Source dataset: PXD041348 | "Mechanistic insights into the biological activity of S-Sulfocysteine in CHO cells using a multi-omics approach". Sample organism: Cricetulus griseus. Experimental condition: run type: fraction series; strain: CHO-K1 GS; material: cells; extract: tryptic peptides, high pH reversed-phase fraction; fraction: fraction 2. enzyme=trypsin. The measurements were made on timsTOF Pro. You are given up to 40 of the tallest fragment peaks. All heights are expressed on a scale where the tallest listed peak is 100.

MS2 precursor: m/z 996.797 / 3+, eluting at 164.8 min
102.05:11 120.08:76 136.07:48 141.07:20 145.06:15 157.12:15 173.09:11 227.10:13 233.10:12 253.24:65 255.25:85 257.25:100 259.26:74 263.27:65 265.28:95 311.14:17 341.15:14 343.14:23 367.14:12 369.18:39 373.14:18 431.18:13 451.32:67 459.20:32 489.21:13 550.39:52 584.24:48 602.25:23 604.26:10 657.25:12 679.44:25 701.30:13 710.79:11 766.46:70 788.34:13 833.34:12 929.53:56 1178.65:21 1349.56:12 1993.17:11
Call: [+42.0106]-AASGESGVSGGGGSTEEAFMTFYSEVK[+304.2071], 90%
Chemical formula: C122[13C]7H195N29[15N]2O48S; Theoretical neutral mass: 2987.3667 Da; Share of listed intensity explained: 38%; Protein's organism: Cricetulus griseus; Order not shown by the fragments: A1-V8, G10-F22
Ions assigned: imm E at 102.05, imm F at 120.08, imm Y at 136.07, b4-18 at 311.14, TEEA internal at 431.18, y1 at 451.32, y2 at 550.39, b7-18 at 584.24, y3 at 679.44, b8 at 701.30, y4 at 766.46, b9 at 788.34, y5 at 929.53